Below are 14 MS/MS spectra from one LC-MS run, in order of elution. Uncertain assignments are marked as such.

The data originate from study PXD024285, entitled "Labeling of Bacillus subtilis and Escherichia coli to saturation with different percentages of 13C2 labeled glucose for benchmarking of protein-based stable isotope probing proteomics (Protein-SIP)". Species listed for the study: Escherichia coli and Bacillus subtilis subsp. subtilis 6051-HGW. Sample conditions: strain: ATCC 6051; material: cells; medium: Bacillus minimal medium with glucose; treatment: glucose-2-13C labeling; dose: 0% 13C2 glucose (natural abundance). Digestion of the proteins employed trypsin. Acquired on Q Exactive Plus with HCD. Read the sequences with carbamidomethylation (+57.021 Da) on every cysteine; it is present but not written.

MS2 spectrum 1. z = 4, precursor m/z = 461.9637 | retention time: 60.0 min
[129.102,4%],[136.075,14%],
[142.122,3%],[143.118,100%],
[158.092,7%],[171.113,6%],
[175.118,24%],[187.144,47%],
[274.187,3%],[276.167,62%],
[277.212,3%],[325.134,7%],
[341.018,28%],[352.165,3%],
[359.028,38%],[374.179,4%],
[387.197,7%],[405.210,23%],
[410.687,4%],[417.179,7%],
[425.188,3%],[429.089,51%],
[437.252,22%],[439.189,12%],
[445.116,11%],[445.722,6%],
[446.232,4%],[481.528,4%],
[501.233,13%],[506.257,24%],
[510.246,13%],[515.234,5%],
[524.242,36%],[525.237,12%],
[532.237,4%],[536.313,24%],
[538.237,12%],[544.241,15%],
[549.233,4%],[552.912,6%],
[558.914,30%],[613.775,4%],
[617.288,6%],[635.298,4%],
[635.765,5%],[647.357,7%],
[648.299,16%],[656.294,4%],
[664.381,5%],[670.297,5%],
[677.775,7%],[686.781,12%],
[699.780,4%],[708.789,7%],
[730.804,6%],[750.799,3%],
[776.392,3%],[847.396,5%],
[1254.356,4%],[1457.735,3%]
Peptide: GITISTAHVEYETETR plus a calcium ion in place of two protons (+37.947 Da), site not determined
ID confidence: 90%
Ions assigned:
136.075	Imm-Y
143.118	a_2+
158.092	y_1-NH3+
171.113	b_2+
175.118	y_1+
276.167	y_2+
387.197	y_3-H2O+
405.210	y_3+
506.257	y_4+
515.234	b_10-H2O++
524.242	b_10++
525.237	y_13+++
558.914	y_14+++
617.288	y_5-H2O+
635.298	y_5+
670.297	b_12++
730.804	y_12++

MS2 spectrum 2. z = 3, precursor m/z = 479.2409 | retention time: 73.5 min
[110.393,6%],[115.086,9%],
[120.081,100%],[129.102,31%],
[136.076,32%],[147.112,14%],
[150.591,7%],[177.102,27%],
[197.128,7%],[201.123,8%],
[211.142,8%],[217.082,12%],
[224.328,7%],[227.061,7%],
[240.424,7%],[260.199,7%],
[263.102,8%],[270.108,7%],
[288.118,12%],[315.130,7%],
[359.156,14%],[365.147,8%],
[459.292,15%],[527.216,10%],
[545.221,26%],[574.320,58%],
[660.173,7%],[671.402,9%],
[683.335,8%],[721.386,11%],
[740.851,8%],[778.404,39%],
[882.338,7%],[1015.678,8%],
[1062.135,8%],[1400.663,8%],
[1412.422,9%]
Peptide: AADTADIGFDAQLK
ID confidence: 99%
Ions assigned:
115.086	a_2+
120.081	Imm-F
129.102	y_1-H2O+
147.112	y_1+
217.082	int DT
260.199	y_2+
263.102	int FD
270.108	int ADT-H2O
288.118	int ADT
315.130	int DAQ
359.156	b_4+
459.292	y_4+
545.221	b_6+
574.320	y_5+
721.386	y_6+
778.404	y_7+

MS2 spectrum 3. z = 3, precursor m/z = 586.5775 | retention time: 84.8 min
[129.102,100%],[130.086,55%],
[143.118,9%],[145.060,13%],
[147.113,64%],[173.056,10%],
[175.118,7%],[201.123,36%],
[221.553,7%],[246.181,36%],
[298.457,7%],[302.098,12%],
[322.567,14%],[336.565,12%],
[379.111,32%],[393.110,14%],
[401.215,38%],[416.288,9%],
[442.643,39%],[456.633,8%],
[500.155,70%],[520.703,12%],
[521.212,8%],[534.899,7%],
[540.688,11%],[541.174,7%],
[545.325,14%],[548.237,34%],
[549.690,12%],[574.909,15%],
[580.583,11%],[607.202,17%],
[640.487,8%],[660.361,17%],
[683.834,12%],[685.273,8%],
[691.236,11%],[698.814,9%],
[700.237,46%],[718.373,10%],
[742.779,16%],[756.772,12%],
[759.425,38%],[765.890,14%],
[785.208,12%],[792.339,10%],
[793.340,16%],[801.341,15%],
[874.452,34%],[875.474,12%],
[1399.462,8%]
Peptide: DGGDCELVDVDEGIVK plus a calcium ion in place of two protons (+37.947 Da), site not determined
ID confidence: 90%
Ions assigned:
129.102	y_1-H2O+
130.086	y_1-NH3+
145.060	a_2+
147.113	y_1+
173.056	b_2+
246.181	y_2+
302.098	int DEG
416.288	y_4+
545.325	y_5+
548.237	y_15+++
660.361	y_6+
759.425	y_7+
785.208	b_7+
793.340	y_14++
874.452	y_8+
1399.462	b_13+

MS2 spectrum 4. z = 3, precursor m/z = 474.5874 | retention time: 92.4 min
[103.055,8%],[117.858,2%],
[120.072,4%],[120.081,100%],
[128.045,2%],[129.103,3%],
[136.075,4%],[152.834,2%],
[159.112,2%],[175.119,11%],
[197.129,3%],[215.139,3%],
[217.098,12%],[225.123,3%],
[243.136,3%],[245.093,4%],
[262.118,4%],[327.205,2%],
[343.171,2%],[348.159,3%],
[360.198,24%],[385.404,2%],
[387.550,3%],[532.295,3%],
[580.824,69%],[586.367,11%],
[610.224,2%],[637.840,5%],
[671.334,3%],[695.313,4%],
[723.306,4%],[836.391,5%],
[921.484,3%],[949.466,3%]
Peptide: FNPDNILIIGGAR and a sodium ion in place of a proton (+21.982 Da), position not fixed by the fragments
ID confidence: 90%
Ions assigned:
120.081	Imm-F
175.119	y_1+
245.093	b_2-NH3+
262.118	b_2+
343.171	y_4-NH3+
360.198	y_4+
387.550	y_11+++
532.295	y_10++
580.824	y_11++
586.367	y_6+
610.224	b_5+
637.840	y_12++
695.313	a_6+
723.306	b_6+
836.391	b_7+
921.484	a_8+
949.466	b_8+

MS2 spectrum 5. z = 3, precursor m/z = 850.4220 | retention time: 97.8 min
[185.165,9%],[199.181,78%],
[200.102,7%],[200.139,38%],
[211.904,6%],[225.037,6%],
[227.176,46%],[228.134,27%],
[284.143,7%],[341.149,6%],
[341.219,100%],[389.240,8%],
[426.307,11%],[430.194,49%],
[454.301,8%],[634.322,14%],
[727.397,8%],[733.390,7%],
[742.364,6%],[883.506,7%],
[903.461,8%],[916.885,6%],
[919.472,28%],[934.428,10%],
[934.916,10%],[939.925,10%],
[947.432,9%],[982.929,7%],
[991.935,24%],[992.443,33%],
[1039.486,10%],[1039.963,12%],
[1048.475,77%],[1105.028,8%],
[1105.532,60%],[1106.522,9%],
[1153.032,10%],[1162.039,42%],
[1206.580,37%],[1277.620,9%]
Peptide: LKNEEIGVGFNAATGEWVNMIEK
ID confidence: 90%
Ions assigned:
389.240	y_3+
634.322	y_5+
727.397	b_6+
733.390	y_6+
919.472	y_7+
1105.532	y_9+
1206.580	y_10+
1277.620	y_11+

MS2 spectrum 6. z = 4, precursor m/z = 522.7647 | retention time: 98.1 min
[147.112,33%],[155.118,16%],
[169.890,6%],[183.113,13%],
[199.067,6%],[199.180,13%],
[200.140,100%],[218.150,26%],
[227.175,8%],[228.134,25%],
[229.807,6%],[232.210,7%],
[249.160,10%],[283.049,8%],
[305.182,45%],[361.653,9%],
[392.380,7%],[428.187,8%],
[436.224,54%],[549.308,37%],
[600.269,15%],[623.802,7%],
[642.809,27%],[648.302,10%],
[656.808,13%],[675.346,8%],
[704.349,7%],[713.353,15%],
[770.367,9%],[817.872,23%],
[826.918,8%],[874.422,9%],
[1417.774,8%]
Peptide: NIILDDANLKDLYLMSAK with a calcium ion in place of two protons (+37.947 Da) (unlocalised)
ID confidence: 40%
Ions assigned:
147.112	y_1+
199.180	int II-CO
200.140	a_2+
218.150	y_2+
227.175	int II
228.134	b_2+
305.182	y_3+
436.224	y_4+
549.308	y_5+
770.367	b_13++
817.872	y_14++
826.918	b_14++
874.422	y_15++

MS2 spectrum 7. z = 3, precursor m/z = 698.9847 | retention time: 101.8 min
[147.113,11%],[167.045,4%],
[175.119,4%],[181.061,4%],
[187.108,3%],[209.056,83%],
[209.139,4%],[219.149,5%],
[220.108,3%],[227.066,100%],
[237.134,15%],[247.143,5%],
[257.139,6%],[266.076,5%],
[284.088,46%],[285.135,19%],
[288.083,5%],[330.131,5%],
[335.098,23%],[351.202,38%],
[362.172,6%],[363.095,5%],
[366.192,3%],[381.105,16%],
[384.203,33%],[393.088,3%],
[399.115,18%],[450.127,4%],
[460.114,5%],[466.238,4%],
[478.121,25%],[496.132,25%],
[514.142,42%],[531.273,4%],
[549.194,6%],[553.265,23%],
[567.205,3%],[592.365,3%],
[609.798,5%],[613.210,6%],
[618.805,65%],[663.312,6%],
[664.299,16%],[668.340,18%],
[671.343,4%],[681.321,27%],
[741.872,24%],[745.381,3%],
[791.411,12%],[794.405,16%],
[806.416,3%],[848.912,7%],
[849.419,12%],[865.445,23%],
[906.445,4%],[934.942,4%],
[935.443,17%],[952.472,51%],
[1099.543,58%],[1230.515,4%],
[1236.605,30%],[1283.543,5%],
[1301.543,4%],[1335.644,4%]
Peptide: EN[-17.0265]GDDVFVHFSAIQSDGFK
ID confidence: 75%
Ions assigned:
147.113	y_1+
209.056	b_2-H2O+
209.139	int VH-CO
219.149	int VF-CO
227.066	b_2+
237.134	int VH
247.143	int VF
257.139	int HF-CO
266.076	b_3-H2O+
284.088	b_3+
285.135	int HF
288.083	int GDD
330.131	int DDV
351.202	y_3+
362.172	int DVF
381.105	b_4-H2O+
384.203	int FVH
399.115	b_4+
496.132	b_5-H2O+
514.142	b_5+
531.273	int FVHF
553.265	y_5+
609.798	y_11-H2O++
613.210	b_6+
618.805	y_11++
663.312	y_6-H2O+
664.299	y_6-NH3+
668.340	y_12++
681.321	y_6+
741.872	y_13++
791.411	y_14++
794.405	y_7+
848.912	y_15++
849.419	y_15++ M+1
865.445	y_8+
906.445	y_16++
934.942	y_17++
935.443	y_9-NH3+
952.472	y_9+
1099.543	y_10+
1230.515	b_11+
1236.605	y_11+
1283.543	b_12-H2O+
1301.543	b_12+

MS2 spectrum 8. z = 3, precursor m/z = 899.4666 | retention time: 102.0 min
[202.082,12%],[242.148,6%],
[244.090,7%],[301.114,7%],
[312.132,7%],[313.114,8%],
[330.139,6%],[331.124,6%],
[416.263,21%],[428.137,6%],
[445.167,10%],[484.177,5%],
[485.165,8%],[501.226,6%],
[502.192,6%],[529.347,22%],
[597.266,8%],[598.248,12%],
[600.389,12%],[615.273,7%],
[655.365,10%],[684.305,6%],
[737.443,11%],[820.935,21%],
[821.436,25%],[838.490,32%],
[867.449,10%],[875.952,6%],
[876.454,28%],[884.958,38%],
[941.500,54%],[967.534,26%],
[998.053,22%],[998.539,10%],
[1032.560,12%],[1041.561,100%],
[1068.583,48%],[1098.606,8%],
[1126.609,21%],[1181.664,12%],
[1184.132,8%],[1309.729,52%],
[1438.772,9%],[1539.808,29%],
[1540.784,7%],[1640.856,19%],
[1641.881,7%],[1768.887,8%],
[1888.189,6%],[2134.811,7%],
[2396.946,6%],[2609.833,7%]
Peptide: NSQDGISLIQTTEGALTETHAILQR
ID confidence: 75%
Ions assigned:
202.082	b_2+
242.148	int IQ
301.114	int QDG
312.132	b_3-H2O+
313.114	b_3-NH3+
330.139	b_3+
331.124	int SQD
416.263	y_3+
428.137	b_4-NH3+
445.167	b_4+
484.177	b_5-H2O+
485.165	b_5-NH3+
502.192	b_5+
529.347	y_4+
597.266	b_6-H2O+
598.248	b_6-NH3+
600.389	y_5+
615.273	b_6+
655.365	y_12++
684.305	b_7-H2O+
737.443	y_6+
820.935	y_15++
821.436	y_15++ M+1
838.490	y_7+
875.952	y_16-H2O++
876.454	y_16-NH3++
884.958	y_16++
941.500	y_17++
967.534	y_8+
998.053	y_18++
1032.560	y_19-H2O++
1041.561	y_19++
1068.583	y_9+
1126.609	y_21++
1181.664	y_10+
1184.132	y_22++
1309.729	y_12+
1438.772	y_13+
1539.808	y_14+
1640.856	y_15+
1768.887	y_16+

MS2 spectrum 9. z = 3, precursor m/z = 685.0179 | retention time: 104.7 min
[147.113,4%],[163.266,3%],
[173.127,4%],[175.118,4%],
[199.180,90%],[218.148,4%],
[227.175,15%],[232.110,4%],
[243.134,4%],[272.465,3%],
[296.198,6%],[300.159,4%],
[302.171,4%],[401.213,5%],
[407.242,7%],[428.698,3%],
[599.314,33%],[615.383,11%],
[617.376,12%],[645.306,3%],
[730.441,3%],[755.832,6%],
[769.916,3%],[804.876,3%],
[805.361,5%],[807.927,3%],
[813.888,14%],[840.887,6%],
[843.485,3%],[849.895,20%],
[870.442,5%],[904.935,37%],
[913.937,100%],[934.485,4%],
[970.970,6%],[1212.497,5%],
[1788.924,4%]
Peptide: LISITEEAVSELDGIQVAK plus a potassium ion in place of a proton (+37.956 Da), site not determined
ID confidence: 40%
Ions assigned:
147.113	y_1+
199.180	a_2+
218.148	y_2+
227.175	b_2+
243.134	int EL
296.198	b_3-H2O+
302.171	int SIT
615.383	y_6+
804.876	y_15-H2O++
805.361	y_15-NH3++
813.888	y_15++
843.485	y_8+
870.442	y_16++
904.935	y_17-H2O++
913.937	y_17++

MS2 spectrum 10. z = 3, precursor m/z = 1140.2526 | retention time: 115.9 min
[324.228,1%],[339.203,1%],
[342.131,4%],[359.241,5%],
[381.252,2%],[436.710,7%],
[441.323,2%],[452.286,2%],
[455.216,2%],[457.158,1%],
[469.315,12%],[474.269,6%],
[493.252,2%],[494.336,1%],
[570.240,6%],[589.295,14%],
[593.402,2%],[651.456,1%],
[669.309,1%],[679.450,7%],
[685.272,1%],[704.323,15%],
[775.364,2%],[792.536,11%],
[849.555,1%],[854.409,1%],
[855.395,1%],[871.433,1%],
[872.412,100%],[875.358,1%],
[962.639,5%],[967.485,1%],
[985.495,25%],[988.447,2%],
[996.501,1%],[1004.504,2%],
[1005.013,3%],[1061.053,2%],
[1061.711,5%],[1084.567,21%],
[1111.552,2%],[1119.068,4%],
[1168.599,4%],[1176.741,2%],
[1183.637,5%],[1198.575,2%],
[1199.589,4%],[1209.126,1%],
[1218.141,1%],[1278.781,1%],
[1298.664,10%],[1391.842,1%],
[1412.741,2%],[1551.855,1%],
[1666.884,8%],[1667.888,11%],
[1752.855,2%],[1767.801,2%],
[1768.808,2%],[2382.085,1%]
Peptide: KLNIPIIGIVDTNCDPDEIDVVIPAN[+0.9840]DDAIR
ID confidence: 99%
Ions assigned:
324.228	int IPI
339.203	b_3-NH3+
342.131	int PDE
359.241	y_3+
381.252	int PIIG
436.710	y_8++
452.286	b_4-NH3+
455.216	int PDEI
457.158	int DPDE
469.315	b_4+
474.269	y_4+
493.252	y_9++
494.336	int PIIGI
570.240	int PDEID
589.295	y_5+
593.402	int PIIGIV
651.456	a_6+
669.309	int PDEIDV
679.450	b_6+
704.323	y_6+
775.364	y_7+
792.536	b_7+
849.555	b_8+
854.409	y_8-H2O+
855.395	y_8-NH3+
872.412	y_8+
962.639	b_9+
967.485	y_9-H2O+
985.495	y_9+
1004.504	b_18++
1005.013	b_18++ M+1
1061.053	b_19++
1061.711	b_10+
1084.567	y_10+
1176.741	b_11+
1183.637	y_11+
1209.126	b_22-NH3++
1298.664	y_12+
1391.842	b_13+
1551.855	b_14+
1666.884	b_15+
1667.888	b_15+ M+1
1752.855	y_16+

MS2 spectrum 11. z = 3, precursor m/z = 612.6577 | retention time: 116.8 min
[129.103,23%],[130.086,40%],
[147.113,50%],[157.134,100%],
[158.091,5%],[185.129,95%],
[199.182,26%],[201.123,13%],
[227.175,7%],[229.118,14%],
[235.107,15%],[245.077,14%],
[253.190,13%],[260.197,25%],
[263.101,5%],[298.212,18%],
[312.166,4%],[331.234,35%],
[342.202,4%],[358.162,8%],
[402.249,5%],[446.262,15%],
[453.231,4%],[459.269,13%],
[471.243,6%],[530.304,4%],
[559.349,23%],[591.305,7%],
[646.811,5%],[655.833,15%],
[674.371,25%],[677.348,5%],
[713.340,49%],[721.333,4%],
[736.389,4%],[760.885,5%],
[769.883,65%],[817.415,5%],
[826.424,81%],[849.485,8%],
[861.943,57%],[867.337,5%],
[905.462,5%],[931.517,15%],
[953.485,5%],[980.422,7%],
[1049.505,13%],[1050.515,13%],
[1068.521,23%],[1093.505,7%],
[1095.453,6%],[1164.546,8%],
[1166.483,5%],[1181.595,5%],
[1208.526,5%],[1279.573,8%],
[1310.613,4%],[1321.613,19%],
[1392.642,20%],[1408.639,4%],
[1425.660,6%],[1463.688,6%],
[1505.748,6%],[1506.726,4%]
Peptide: IAILDEIDSGLDIDALK plus a sodium ion in place of a proton (+21.982 Da), site not determined
ID confidence: 90%
Ions assigned:
129.103	y_1-H2O+
130.086	y_1-NH3+
147.113	y_1+
157.134	a_2+
185.129	b_2+
199.182	int IL-CO
201.123	int LD-CO
227.175	int IL
229.118	int LD
245.077	int DE
260.197	y_2+
298.212	b_3+
331.234	y_3+
342.202	int ILD
358.162	int LDE
446.262	y_4+
471.243	int ILDE
559.349	y_5+
591.305	y_11++
655.833	y_12++
674.371	y_6+
713.340	y_13++
760.885	y_14-H2O++
769.883	y_14++
817.415	y_15-H2O++
826.424	y_15++
861.943	y_16++
905.462	b_8+
931.517	y_9+
1049.505	b_10+
1050.515	y_10-H2O+
1068.521	y_10+
1181.595	y_11+
1408.639	y_13-NH3+
1425.660	y_13+
1505.748	b_14+

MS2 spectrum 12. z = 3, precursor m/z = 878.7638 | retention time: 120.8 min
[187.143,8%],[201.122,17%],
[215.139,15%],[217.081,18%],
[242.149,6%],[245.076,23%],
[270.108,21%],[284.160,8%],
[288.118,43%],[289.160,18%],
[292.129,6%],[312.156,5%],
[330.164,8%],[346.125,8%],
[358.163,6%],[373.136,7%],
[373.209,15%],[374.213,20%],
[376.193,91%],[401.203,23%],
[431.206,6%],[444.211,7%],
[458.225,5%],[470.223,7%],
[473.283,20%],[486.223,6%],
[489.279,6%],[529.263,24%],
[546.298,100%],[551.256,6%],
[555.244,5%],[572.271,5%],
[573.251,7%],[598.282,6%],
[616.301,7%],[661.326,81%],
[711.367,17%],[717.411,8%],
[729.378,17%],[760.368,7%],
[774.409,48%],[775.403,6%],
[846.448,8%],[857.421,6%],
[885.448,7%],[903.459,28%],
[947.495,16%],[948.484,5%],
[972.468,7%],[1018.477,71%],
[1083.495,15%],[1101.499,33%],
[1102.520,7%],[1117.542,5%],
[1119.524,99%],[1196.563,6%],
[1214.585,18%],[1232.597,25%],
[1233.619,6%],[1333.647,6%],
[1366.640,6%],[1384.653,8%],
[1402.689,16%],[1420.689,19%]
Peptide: ATDLQSIQDEISTLTDEIDGISNR
ID confidence: 75%
Ions assigned:
187.143	int TL-CO
201.122	int SI
215.139	int TL
217.081	int TD
242.149	int LQ
245.076	int DE
270.108	b_3-H2O+
288.118	b_3+
289.160	y_2+
312.156	int TDL-H2O
330.164	int TDL
346.125	int TDE
358.163	int DEI
373.136	int QDE
373.209	a_4+
376.193	y_3+
401.203	b_4+
444.211	int DLQS
458.225	int TDLQ
489.279	y_4+
529.263	b_5+
546.298	y_5+
551.256	y_10-H2O++
598.282	b_6-H2O+
616.301	b_6+
661.326	y_6+
711.367	b_7-H2O+
729.378	b_7+
774.409	y_7+
885.448	y_8-H2O+
903.459	y_8+
972.468	b_9+
1018.477	y_9+
1083.495	b_10-H2O+
1101.499	b_10+
1117.542	y_20++
1119.524	y_10+
1196.563	b_11-H2O+
1214.585	b_11+
1232.597	y_11+
1333.647	y_12+
1384.653	b_13-H2O+
1420.689	y_13+

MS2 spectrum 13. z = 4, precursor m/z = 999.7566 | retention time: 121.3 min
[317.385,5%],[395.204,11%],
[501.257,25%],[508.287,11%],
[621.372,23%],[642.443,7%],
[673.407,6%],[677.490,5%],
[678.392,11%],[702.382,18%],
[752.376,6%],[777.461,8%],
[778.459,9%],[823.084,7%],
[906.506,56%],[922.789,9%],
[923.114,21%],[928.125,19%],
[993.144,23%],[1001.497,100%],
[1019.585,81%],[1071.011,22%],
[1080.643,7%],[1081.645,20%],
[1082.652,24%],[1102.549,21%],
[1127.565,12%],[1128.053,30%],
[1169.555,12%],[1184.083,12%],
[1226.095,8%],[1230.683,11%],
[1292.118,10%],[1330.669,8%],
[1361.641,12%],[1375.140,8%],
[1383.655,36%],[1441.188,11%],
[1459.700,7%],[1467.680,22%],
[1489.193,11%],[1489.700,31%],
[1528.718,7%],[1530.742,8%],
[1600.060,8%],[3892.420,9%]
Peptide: VTGHLLGVEIPNPSMISEEVIIVAEDLTPSDTAQLNR and a potassium ion in place of a proton (+37.956 Da), position not fixed by the fragments
ID confidence: 90%
Ions assigned:
395.204	b_4+
501.257	y_9++
508.287	b_5+
621.372	b_6+
678.392	b_7+
702.382	y_6+
777.461	b_8+
906.506	b_9+
1001.497	y_9+
1019.585	b_10+
1071.011	b_20++
1102.549	y_10+
1127.565	b_21++
1169.555	y_21++
1184.083	b_22++
1226.095	y_22++
1230.683	b_12+
1330.669	y_12+
1375.140	y_25-NH3++
1383.655	y_25++
1459.700	y_13+
1489.193	y_27++
1489.700	y_27++ M+1
1530.742	y_14+

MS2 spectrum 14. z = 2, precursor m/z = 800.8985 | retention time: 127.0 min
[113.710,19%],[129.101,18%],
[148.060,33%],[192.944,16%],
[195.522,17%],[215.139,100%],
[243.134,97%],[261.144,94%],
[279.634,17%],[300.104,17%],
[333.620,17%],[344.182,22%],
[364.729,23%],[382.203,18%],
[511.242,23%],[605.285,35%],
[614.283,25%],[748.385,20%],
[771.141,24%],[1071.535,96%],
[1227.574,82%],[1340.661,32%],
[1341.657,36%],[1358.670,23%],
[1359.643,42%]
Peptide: LETWSQFVVDILE, carrying a sodium ion in place of a proton (+21.982 Da) at an undetermined site
ID confidence: 90%
Ions assigned:
148.060	y_1+
215.139	a_2+
243.134	b_2+
261.144	y_2+
344.182	b_3+
511.242	y_4+
1071.535	y_9+
1227.574	b_10+
1340.661	b_11+
1341.657	y_11-NH3+
1358.670	y_11+